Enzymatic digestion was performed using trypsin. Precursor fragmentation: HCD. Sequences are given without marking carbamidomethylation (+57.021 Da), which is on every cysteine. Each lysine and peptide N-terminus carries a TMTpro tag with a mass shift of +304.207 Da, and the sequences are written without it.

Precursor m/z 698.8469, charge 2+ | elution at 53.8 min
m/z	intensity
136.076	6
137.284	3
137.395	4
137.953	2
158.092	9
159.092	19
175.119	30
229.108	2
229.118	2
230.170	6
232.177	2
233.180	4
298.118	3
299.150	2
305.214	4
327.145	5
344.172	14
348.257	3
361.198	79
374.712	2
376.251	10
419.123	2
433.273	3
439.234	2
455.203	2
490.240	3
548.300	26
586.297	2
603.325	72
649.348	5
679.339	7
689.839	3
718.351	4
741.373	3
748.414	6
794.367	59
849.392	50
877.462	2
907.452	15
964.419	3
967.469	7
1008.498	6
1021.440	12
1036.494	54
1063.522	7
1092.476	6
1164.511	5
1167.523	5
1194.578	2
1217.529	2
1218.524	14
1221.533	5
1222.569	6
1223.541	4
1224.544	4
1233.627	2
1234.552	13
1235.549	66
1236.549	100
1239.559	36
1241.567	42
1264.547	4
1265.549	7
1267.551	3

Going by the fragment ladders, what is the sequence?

The neutral mass calculated from the precursor m/z 698.8469 and charge 2+ is 1395.679 Da.

y ions in order from the C-terminus, measured from water plus a proton (19.018):
y1 175.119: +156.101 = R
y2 361.198: +186.079 = W
y3 490.240: +129.042 = E
y4 603.325: +113.085 = L/I
y5 718.351: +115.026 = D
y6 849.392: +131.041 = M
y7 964.419: +115.027 = D
y8 1021.440: +57.021 = G
What remains between the final y ion and the whole peptide (MH+)? 375.25 = A with the terminal +304.21

With a proton (1.007) as the starting point, the b ladder from the N-terminus reads:
b1 376.251: +375.244 = A with the terminal +304.21
b2 433.273: +57.022 = G
b3 548.300: +115.027 = D
b4 679.339: +131.039 = M
b5 794.367: +115.028 = D
b6 907.452: +113.085 = L/I
b7 1036.494: +129.042 = E
b8 1222.569: +186.075 = W
From the last b ion up to MH+ less water: 156.11 = R

Peptide matched to the spectrum: AGDMDLEWR, computed mass 1395.678 Da. The ladders do not distinguish L from I.

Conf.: 0.99
Ion assignments: {"158.09": "y1-NH3", "159.09": "immonium W", "175.12": "y1", "229.12": "int. DL", "305.21": "whole tag", "344.17": "y2-NH3", "348.26": "a1", "361.20": "y2", "376.25": "b1", "419.12": "int. GDMD", "433.27": "b2", "490.24": "y3", "548.30": "b3", "586.30": "y4-NH3", "603.33": "y4", "679.34": "b4", "689.84": "p-H2O++", "718.35": "y5", "794.37": "b5", "849.39": "y6", "907.45": "b6", "964.42": "y7", "1008.50": "a7", "1021.44": "y8", "1036.49": "b7", "1194.58": "a8", "1222.57": "b8"}